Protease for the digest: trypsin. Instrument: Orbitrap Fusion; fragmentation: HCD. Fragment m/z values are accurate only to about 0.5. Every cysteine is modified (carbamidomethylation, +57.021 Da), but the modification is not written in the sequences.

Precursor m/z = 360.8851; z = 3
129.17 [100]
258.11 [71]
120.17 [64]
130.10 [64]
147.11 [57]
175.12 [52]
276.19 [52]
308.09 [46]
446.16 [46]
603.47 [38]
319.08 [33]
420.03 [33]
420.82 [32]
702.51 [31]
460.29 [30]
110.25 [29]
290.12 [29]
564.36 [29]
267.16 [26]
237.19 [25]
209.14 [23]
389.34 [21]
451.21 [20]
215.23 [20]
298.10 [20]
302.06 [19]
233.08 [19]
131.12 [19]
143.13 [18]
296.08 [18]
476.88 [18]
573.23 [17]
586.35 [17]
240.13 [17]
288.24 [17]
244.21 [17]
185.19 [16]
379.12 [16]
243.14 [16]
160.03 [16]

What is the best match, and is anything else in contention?
AGLHVTLIEK
Posterior probability: 0.99
Alternative assignments: none

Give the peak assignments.
y1 = 147.11, y2 = 276.19, y3 = 389.34, y5 = 603.47, y6 = 702.51, y8(2+) = 476.88, b2 = 129.17, b6(2+) = 290.12, H immonium = 110.25

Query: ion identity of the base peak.
The signal at m/z 129.17 is annotated b2: the first 2 residues (AG), charge 1+.

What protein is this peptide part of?
Phytoene desaturase (crtI, A0AAX3WDA2), residues 35 to 44 (other genes whose proteins hold it: 2).